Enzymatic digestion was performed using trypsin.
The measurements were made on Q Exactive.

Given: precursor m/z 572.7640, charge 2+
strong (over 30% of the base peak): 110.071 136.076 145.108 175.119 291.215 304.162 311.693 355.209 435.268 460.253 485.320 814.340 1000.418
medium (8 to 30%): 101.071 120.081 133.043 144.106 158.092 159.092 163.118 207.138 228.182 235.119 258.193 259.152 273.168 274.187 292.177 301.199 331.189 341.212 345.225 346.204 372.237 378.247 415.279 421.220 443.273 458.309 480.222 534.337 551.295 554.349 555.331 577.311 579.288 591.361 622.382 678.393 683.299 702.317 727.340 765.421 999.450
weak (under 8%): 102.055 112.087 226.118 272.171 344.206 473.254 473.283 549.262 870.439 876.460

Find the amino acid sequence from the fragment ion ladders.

Neutral mass 1143.513 Da (precursor m/z 572.7640, 2+).

y ions, from the C-terminus, starting at water plus a proton (19.018):
y1 175.119: +156.101 = R
y2 304.162: +129.043 = E
y? 683.299: +379.137 = an unread stretch
y? 814.340: +131.041 = M
Delta (MH+ - last y): 330.18 = W with the terminal +144.10

From a start of one proton (1.007), the b ions read from the N-terminal end:
b1 331.189: +330.182 = W with the terminal +144.10
b3 549.262: +218.073 = maybe A + M(+15.99), or M + S; order not shown

From b 549.262, y 683.299 and the neutral mass: 87.03 = S
From b 549.262, y 304.162 and the neutral mass: 292.10 = maybe E + Y; order not shown

So far the sequence reads (itraq4)-WMS<292.10>ER, with masses in place of the unread parts.

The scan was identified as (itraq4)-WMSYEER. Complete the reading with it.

292.10 = YE (calculated 292.106)
Its calculated mass is 1143.514 Da, and the precursor gives 1143.513.

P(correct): 98%
Annotated peaks: 102.055: E immonium, 112.087: R-NH3 immonium, 136.076: Y immonium, 145.108: whole tag, 158.092: y1-NH3, 159.092: W immonium, 175.119: y1, 304.162: y2, 331.189: b1, 549.262: b3, 683.299: y5, 814.340: y6